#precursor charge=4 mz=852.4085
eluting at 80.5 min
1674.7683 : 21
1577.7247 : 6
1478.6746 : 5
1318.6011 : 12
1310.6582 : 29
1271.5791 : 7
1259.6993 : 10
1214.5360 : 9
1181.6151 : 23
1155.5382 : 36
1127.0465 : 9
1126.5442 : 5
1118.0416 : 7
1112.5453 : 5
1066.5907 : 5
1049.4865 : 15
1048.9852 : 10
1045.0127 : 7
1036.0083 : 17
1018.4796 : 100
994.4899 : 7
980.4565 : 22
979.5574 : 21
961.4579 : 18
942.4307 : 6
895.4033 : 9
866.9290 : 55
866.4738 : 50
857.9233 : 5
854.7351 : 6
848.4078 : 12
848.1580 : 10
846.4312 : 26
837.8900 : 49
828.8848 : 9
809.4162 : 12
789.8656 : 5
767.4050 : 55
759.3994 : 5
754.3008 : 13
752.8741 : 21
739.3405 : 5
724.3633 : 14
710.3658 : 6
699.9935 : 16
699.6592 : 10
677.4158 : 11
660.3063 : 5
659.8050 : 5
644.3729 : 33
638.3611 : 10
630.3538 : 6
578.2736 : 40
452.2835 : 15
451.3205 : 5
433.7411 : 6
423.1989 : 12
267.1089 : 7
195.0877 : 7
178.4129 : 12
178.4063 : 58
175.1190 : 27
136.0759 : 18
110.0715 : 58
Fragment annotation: y1 +R (175.12), y5 (644.37), y6 +D (759.40), y7 +S (846.43), y8 +D (961.46), y9 +G (1018.48), y10 +H (1155.54), y10^2 (578.27), y11 +Y (1318.60), y11^2 (659.81), y14 +TGT (1577.72), y15 +P (1674.77), y15^2 (837.89), y16^2 +D (895.40), y18^2 +GI (980.46), y19^2 +H (1048.99), y19^3 (699.66), y22^2 +SDE (1214.54), b1 +[TMTpro]-F (452.28), b2 +W (638.36), b3 +E (767.41), b4 +V (866.47), b5 +I (979.56), b6 +S (1066.59), b7 +D (1181.62), b8 +E (1310.66), b9^2 +H (724.36), b10^2 +G (752.87), b11^2 +I (809.42), b12^2 +D (866.93), b15^2 +PTG (994.49), b16^2 +T (1045.01), b17^2 +Y (1126.54), y15-18^2 (828.88), b12-18^2 (857.92), b16-18^2 (1036.01), prec-17^4 (848.16), int(HG) (195.09), int(EH) (267.11), int(HGID) (423.20), imm. H (110.07), imm. Y (136.08), y11^2 M+1 (660.31), y19^3 M+1 (699.99), prec-17^4 M+1 (848.41), y19^2 M+1 (1049.49), b17^2 M+1 (1127.05)
Sequence: [TMTpro]-FWEVISDEHGIDPTGTYHGDSDLQLDR
Confidence in the match: near certain, 99%
Next best: nothing close
Modifications: a TMTpro tag on the N-terminus | Calculated monoisotopic mass: 3405.6074 Da | Matched intensity: 85% | Backbone bonds with an ion: 22 of 26 | Observed mass: 3405.605 Da

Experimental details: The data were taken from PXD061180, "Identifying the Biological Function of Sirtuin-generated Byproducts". Taxonomy: Homo sapiens. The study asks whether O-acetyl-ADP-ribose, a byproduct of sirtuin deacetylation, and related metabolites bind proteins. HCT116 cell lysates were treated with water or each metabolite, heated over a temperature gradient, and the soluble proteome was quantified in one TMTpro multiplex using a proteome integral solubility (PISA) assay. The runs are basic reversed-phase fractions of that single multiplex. Sample details: strain: HCT116; material: cell lysate; extract: soluble fraction after 48-58 °C heat gradient; multiplexed treatments: water control, O-acetyl-ADP-ribose, ADP-ribose, nicotinamide, NAD, AMP (1 mM each). Proteolysis was carried out with trypsin. Acquisition details: instrument Orbitrap Fusion Lumos, fragmentation HCD.